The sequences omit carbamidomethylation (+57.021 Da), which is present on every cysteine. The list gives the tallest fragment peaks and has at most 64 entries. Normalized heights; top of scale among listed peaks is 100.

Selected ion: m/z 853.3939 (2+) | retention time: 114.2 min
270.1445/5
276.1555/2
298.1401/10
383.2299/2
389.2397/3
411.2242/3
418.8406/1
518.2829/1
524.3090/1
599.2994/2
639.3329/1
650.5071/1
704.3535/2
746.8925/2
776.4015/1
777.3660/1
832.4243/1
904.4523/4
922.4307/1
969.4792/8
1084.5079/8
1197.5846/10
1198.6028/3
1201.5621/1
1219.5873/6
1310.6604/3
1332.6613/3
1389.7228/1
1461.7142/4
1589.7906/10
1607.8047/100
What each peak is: y2 at 276.1555; y3 at 389.2397; y4 at 518.2829; y6 at 832.4243; y7 at 969.4792; y8 at 1084.5079; y9 at 1197.5846; y9^2 at 599.2994; y12-H3PO4^2 at 746.8925; b3-H3PO4 at 298.1401; b4-H3PO4 at 411.2242; b5-H3PO4 at 524.3090; b6-H3PO4 at 639.3329; b7-H3PO4 at 776.4015; b8-H3PO4 at 904.4523; b11-H3PO4 at 1332.6613; b12-H3PO4 at 1461.7142
Matches:
1. DS[+79.9663]LILDHQWELEK - 0.99
Modified residues: phosphorylation on S2; Elemental formula: C73H113N18O27P; Explained intensity: 32%; Specificity: one end was not made by the enzyme

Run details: The analysed material came from Carassius carassius. Conditions of this sample: material: brain; extract: phosphopeptides (TiO2 enrichment). Proteins were subjected to digestion with trypsin. Tandem mass spectra were obtained on Q Exactive.